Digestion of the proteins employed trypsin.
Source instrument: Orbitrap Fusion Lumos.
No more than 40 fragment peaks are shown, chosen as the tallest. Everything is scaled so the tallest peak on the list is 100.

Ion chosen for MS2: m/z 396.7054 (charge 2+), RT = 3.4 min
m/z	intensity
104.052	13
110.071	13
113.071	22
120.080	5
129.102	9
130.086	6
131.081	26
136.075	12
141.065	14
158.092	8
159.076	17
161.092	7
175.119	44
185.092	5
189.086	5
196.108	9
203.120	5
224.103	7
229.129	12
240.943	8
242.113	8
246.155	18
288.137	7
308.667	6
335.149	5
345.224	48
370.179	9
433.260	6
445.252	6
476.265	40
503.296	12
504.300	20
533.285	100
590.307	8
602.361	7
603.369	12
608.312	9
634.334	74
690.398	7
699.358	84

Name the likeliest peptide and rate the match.
GTTGMVAR, probability 0.99

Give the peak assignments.
104.052 (immonium M) | 131.081 (a(2)) | 141.065 (b(2)-18) | 158.092 (y(1)-17) | 159.076 (b(2)) | 175.119 (y(1)) | 229.129 (y(2)-17) | 242.113 (b(3)-18) | 246.155 (y(2)) | 288.137 (internal GMV) | 308.667 (y(6)-18^2) | 345.224 (y(3)) | 476.265 (y(4)) | 533.285 (y(5)) | 634.334 (y(6))